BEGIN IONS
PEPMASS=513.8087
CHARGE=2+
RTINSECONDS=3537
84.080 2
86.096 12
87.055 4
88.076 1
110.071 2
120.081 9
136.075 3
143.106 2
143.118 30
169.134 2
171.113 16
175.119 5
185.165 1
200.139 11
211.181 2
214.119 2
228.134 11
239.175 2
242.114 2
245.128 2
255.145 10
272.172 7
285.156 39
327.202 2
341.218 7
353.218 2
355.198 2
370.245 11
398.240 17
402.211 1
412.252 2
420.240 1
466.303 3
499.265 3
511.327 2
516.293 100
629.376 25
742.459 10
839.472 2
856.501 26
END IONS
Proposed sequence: AVNLIPFPR - almost certain, 99%
Calculated monoisotopic mass: 1025.6022 Da; Backbone bonds with an ion: 6 of 8; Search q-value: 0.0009; Termini: one end was not made by the enzyme; Residues the ladder does not order: A1-V2, P6-F7
Assignments:
516.29: y4
285.16: b3
143.12: a2
856.50: y7
629.38: y5
398.24: b4
171.11: b2
86.10: immonium L/I
370.25: a4
228.13: int. NL
200.14: int. NL-CO
255.15: y2-NH3
742.46: y6
120.08: immonium F
341.22: int. NLI
272.17: y2
175.12: y1
87.06: immonium N
499.27: y4-NH3
327.20: int. VNL
214.12: int. VN
245.13: int. PF
839.47: y7-NH3
511.33: b5
402.21: y3-NH3
420.24: y7-NH3^2+

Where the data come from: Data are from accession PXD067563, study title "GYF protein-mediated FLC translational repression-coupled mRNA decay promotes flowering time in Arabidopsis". Taxonomy: Arabidopsis thaliana. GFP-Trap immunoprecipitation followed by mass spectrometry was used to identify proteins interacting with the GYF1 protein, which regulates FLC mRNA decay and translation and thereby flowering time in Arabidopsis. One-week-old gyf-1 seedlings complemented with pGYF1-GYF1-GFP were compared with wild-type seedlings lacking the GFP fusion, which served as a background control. The enzyme used for digestion was trypsin. MS instrument: Orbitrap Eclipse | fragmentation: HCD.